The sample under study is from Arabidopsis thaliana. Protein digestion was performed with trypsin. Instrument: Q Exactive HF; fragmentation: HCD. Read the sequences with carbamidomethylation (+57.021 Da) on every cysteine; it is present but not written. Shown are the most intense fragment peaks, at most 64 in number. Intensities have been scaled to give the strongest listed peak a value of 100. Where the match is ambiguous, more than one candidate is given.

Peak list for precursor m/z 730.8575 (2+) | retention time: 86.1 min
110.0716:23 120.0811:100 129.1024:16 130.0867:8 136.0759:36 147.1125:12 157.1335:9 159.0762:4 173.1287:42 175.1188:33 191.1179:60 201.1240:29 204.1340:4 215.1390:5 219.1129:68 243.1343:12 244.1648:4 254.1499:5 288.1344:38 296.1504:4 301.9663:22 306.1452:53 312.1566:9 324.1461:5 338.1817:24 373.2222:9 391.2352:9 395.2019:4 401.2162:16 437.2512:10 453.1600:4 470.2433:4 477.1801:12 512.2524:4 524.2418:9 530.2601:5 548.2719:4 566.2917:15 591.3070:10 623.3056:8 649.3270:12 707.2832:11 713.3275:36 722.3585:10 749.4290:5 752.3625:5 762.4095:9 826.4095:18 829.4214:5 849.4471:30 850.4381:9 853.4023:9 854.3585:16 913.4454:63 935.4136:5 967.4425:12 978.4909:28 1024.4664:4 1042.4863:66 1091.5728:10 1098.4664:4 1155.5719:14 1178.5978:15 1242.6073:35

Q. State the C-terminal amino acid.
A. R (arginine).

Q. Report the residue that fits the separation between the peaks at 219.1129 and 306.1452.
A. Measured gap 87.0323 versus residue mass 87.0320: a match to serine (S).

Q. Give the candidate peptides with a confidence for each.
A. FASLESIM(ox)EVYR
How sure: very strong

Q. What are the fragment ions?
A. 120.0811 [Imm-F] | 136.0759 [Imm-Y] | 159.0762 [internal AS] | 173.1287 [internal SL-CO] | 175.1188 [y1] | 191.1179 [a2] | 201.1240 [internal SL] | 215.1390 [internal LE-CO] | 219.1129 [b2] | 243.1343 [internal LE] | 288.1344 [b3-H2O] | 306.1452 [b3] | 338.1817 [y2] | 401.2162 [b4-H2O] | 437.2512 [y3] | 530.2601 [b5-H2O] | 548.2719 [b5] | 566.2917 [y4] | 649.3270 [y5-CH4SO] | 713.3275 [y5] | 762.4095 [y6-CH4SO] | 826.4095 [y6] | 849.4471 [y7-CH4SO] | 913.4454 [y7] | 978.4909 [y8-CH4SO] | 1024.4664 [b9] | 1042.4863 [y8] | 1091.5728 [y9-CH4SO] | 1155.5719 [y9] | 1178.5978 [y10-CH4SO] | 1242.6073 [y10]

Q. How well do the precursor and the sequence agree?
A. The error is -0.9 ppm relative to the theoretical m/z of 730.8581.

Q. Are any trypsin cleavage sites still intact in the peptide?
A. No site was missed.